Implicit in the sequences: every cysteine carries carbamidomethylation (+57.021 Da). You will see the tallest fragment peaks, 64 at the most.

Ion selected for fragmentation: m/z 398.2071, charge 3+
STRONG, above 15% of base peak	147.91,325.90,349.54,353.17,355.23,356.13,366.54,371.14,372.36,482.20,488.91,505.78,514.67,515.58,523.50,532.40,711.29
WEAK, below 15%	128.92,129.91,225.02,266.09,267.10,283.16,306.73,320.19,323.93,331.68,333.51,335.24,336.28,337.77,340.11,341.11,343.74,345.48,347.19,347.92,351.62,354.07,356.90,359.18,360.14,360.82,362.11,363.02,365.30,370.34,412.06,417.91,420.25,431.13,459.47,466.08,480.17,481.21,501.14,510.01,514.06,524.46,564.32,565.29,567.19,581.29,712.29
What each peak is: y1 +E = 147.91; y3 +PN = 359.18; y6 +PVR = 711.29; y7++ +K = 420.25; y8++ +H = 488.91; y9++ +S = 532.40; y9+++ = 355.23; b1 +(+42.01)-S = 129.91; b4 +SHK = 482.20; b6++ +PV = 340.11; b7++ +R = 417.91; b9++ +PN = 523.50; y6 iso1 = 712.29
Peptide call: (+42.01)-SSHKPVRPNE (99%)
Precursor error: -0.1 ppm | Intensity explained: 39% | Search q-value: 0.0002 | From protein: Uncharacterized protein C458.02c (SPAC458.02c, Q9P3W6) | Protein positions: 2-11 | Protein's organism: Schizosaccharomyces pombe | Residues whose order the peaks leave open: P5-V6, P8-N9

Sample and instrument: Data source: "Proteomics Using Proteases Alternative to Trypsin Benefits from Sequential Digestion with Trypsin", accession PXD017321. Sampled organism(s): Schizosaccharomyces pombe OY26. The sample: strain: oy26; material: whole cell lysate; extract: in-gel digest with GluC. Proteolysis was carried out with Glu-C. Instrument and fragmentation method: LTQ Orbitrap Elite, CID. The fragment scans are low resolution (about ±0.5 m/z).